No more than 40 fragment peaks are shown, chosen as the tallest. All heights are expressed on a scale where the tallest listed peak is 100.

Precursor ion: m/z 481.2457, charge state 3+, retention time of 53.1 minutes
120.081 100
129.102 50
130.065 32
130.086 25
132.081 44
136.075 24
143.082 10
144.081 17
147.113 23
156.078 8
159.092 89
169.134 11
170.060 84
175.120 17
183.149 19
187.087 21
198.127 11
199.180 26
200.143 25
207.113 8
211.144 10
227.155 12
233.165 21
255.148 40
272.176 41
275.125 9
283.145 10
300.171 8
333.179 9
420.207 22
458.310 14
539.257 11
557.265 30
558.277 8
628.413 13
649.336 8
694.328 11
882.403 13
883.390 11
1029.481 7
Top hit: WLLFSTHHSGEK
Match probability: 99%
Chemical formula: C67H96N18O18
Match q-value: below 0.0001
Organism: Proteus mirabilis
Fragment ions: imm. F (120.081), imm. W (159.092), y1-H2O (129.102), a2 (272.176), y5 (557.265), y1-NH3 (130.086), y1 (147.113), y4 (420.207), y8 (882.403), y6 (694.328), y5-H2O (539.257), int HH (275.125), y3 (333.179), b2 (300.171), y9 (1029.481)

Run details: The study's record names Candida albicans and Proteus mirabilis HI4320. Conditions of this sample: strain: HI4320; medium: KBM cell culture medium; treatment: none (unconditioned medium); time: 5 h. Digestion: trypsin. Spectrometer: Q Exactive HF.